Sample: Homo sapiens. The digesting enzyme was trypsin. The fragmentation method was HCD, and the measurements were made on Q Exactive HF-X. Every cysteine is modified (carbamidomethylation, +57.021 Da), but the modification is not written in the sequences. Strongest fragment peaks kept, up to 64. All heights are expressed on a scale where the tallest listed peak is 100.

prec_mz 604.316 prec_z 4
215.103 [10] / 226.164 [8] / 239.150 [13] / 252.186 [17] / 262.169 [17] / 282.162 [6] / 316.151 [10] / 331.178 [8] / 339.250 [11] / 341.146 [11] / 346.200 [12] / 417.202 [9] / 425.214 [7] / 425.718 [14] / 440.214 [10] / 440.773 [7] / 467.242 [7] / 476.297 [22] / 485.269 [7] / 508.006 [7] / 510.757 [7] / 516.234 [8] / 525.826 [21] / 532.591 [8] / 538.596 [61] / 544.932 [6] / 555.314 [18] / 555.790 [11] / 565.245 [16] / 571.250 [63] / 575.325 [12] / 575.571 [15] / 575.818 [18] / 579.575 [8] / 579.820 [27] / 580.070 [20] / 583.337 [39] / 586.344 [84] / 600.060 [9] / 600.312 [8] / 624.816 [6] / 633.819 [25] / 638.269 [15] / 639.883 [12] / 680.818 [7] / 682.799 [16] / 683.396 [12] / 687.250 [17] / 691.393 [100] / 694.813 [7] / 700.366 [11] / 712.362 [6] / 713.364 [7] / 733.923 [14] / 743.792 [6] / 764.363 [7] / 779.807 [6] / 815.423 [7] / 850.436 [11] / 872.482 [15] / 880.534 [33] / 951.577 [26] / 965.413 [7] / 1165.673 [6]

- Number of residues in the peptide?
  It has 21 residues.

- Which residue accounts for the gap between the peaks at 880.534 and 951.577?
  It works out to 71.043, which fits alanine (A) (residue mass 71.037).

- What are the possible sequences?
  {"K(+4.03)ES(+79.97)K(+4.03)EEETSIDVAGK(+4.03)PNEVTK(+4.03)": "98%"}

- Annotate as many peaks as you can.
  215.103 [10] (int DV) / 226.164 [8] (?) / 239.150 [13] (?) / 252.186 [17] (y2) / 262.169 [17] (b2) / 282.162 [6] (?) / 316.151 [10] (int SID) / 331.178 [8] (?) / 339.250 [11] (?) / 341.146 [11] (int PNE) / 346.200 [12] (y6²⁺) / 417.202 [9] (b10³⁺) / 425.214 [7] (?) / 425.718 [14] (b7-H3PO4²⁺) / 440.214 [10] (int PNEV) / 440.773 [7] (y8²⁺) / 467.242 [7] (?) / 476.297 [22] (y9²⁺) / 485.269 [7] (?) / 508.006 [7] (?) / 510.757 [7] (?) / 516.234 [8] (b8-H2O²⁺) / 525.826 [21] (y10²⁺) / 532.591 [8] (?) / 538.596 [61] (?) / 544.932 [6] (?) / 555.314 [18] (?) / 555.790 [11] (?) / 565.245 [16] (?) / 571.250 [63] (?) / 575.325 [12] (?) / 575.571 [15] (?) / 575.818 [18] (?) / 579.575 [8] (?) / 579.820 [27] (p-H3PO4⁴⁺) / 580.070 [20] (p-H3PO4⁴⁺ M+1) / 583.337 [39] (y11²⁺) / 586.344 [84] (?) / 600.060 [9] (p-NH3⁴⁺) / 600.312 [8] (p-NH3⁴⁺ M+1) / 624.816 [6] (?) / 633.819 [25] (b11-H3PO4²⁺) / 638.269 [15] (?) / 639.883 [12] (y12²⁺) / 680.818 [7] (?) / 682.799 [16] (b11²⁺) / 683.396 [12] (y13²⁺) / 687.250 [17] (?) / 691.393 [100] (y6) / 694.813 [7] (?) / 700.366 [11] (?) / 712.362 [6] (?) / 713.364 [7] (?) / 733.923 [14] (y14²⁺) / 743.792 [6] (?) / 764.363 [7] (?) / 779.807 [6] (?) / 815.423 [7] (?) / 850.436 [11] (b7-H3PO4) / 872.482 [15] (?) / 880.534 [33] (y8) / 951.577 [26] (y9) / 965.413 [7] (?) / 1165.673 [6] (y11)

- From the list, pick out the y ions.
  y2, y6, y8, y9, y10, y11, y12, y13 and y14.

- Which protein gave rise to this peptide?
  Monocarboxylate transporter 1 (SLC16A1, P53985), residues 459 to 479.

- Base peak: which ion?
  m/z 691.393 represents y6, namely the last 6 residues (PNEVTK), charge 1+.

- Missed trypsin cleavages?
  No missed cleavages.